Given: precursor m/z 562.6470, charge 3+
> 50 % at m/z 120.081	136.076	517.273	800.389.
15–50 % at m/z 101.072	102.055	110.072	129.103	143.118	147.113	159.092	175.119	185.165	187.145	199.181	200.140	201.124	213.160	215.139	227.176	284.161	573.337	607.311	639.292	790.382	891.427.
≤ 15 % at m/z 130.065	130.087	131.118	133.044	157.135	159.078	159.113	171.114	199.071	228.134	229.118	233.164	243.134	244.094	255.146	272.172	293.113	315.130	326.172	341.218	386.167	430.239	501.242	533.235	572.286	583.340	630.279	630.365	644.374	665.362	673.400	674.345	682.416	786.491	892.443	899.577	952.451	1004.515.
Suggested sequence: VLVSPSVITC(cam)ISASPR
Chance of being right: 0.99
Modifications: carbamidomethylation on C10
Chemical formula: C73H128N20O23S
Precursor error: +0.6 ppm
Backbone bonds with an ion: 10 of 15
Taxon: Trypanosoma brucei
Precursor neutral mass: 1684.919 Da
Peaks accounted for:
| m/z | ion |
|---|---|
| 175.119 | y1 |
| 272.172 | y2 |
| 430.239 | y4 |
| 517.273 | y5 |
| 630.365 | y6 |
| 790.382 | y7 |
| 891.427 | y8 |
| 1004.515 | y9 |
| 213.160 | b2 |
| 583.340 | b6 |
| 682.416 | b7 |
| 255.146 | y2-NH3 |
| 185.165 | a2 |
| 284.161 | int. VSP |
| 133.044 | Imm-C(cam) |

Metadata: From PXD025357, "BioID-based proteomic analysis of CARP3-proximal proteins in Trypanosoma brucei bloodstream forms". The sample comes from Trypanosoma brucei. Conditions of this sample: material: cells; time: bloodstream form. Cleavage enzyme: trypsin. Instrument: Q Exactive. These are deconvoluted peaks, so an ion of higher charge, the precursor included, can appear at its 1+ m/z.